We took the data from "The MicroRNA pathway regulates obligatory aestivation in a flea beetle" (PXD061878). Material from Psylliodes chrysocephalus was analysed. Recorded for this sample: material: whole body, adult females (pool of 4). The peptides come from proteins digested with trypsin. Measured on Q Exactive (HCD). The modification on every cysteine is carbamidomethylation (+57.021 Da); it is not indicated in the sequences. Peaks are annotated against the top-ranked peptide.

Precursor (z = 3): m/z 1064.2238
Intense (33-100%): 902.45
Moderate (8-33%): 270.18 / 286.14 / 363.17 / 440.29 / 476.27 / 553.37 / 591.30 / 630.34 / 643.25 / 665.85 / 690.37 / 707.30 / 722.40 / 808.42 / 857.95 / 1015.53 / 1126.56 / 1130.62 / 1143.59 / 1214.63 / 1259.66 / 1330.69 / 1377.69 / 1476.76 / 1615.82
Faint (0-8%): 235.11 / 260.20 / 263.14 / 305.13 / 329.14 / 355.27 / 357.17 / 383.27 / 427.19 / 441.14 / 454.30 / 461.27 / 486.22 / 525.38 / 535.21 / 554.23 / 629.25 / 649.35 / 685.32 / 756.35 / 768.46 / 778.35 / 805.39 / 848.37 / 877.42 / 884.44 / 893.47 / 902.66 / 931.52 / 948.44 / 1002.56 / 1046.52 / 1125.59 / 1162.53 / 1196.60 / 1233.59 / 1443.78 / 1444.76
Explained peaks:
m/z 260.20: y2
m/z 476.27: y4
m/z 591.30: y5
m/z 690.37: y6
m/z 805.39: y7
m/z 902.45: y8
m/z 1015.53: y9
m/z 1143.59: y10
m/z 1214.63: y11
m/z 1377.69: y12
m/z 1476.76: y13
m/z 270.18: b3
m/z 383.27: b4
m/z 440.29: b5
m/z 553.37: b6
m/z 768.46: b8
m/z 931.52: b9
m/z 1002.56: b10
m/z 1130.62: b11
m/z 1259.66: b12
m/z 1330.69: b13
m/z 1443.78: b14
m/z 1615.82: b16
m/z 884.44: y8-18
m/z 1125.59: y10-18
m/z 1126.56: y10-17
m/z 1196.60: y11-18
m/z 355.27: a4
m/z 525.38: a6
m/z 235.11: int YA
m/z 263.14: int VY
m/z 286.14: int LGD
m/z 329.14: int AQE
m/z 357.17: int ALGD
m/z 363.17: int QYA
m/z 427.19: int PDVD
m/z 643.25: int PDVDTD
Match: VGIIGISQYAQEALGDVVYAQLPDVDTDLK, 99%
Precursor mass error: +1.6 ppm
Share of listed intensity explained: 74%
Backbone bonds with an ion: 23 of 29
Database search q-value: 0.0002
Neutral mass: 3189.650 Da
Order not shown by the fragments: V1-I3, S7-Q8, G15-D16, T27-D28, L29-K30